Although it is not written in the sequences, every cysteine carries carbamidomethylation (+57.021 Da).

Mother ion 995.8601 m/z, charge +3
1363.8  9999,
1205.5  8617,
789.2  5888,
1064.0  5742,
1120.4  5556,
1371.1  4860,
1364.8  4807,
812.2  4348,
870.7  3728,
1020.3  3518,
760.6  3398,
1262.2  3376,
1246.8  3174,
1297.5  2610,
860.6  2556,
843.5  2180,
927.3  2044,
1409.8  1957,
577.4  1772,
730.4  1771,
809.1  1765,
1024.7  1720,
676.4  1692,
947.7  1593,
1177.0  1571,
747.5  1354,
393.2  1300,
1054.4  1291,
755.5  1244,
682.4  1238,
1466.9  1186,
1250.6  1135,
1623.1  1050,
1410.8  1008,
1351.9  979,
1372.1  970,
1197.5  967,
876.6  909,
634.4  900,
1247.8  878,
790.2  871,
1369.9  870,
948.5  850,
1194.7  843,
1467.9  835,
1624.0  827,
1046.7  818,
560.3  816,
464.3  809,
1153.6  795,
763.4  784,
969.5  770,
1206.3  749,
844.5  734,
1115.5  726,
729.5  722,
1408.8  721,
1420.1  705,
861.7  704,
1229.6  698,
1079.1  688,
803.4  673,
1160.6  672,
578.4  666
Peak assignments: 393.2: b3, 464.3: b4, 560.3: b5-NH3, 577.4: b5, 578.4: b5 13C, 634.4: b6, 682.4: y12++, 729.5: b7-H2O, 730.4: b7-NH3, 747.5: b7, 760.6: y13++, 789.2: y14++, 812.2: b14++, 843.5: b8-NH3, 844.5: b8-NH3 13C, 860.6: b8 or b15++, 870.7: y15++, 927.3: y16++, 947.7: b9, 948.5: b9 13C, 1020.3: y17++, 1024.7: y9, 1064.0: y18++, 1120.4: y19++, 1153.6: y10, 1177.0: y20++, 1205.5: y21++, 1246.8: b11, 1247.8: b11 13C, 1297.5: y23++, 1363.8: y12, 1364.8: y12 13C, 1369.9: b24++, 1371.1: y24++, 1409.8: b12, 1410.8: b12 13C, 1420.1: b25++, 1466.9: b13, 1467.9: b13 13C, 1623.1: b14, 1624.0: b14 13C
Likeliest peptide: NMFALGLLSWLYGRPLESTEQFLATK - confident, 99%
Modifications: none; Molecular formula: C139H213N33O38S; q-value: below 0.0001; Order not shown by the fragments: N1-M2, P15-L16, S18-A24

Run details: Organism of origin: Cutibacterium granulosum DSM 20700. The peptides result from digestion with trypsin. Fragmentation: CID; instrument: Orbitrap Fusion Lumos. Low-resolution MS/MS; allow 0.5 m/z on fragment masses.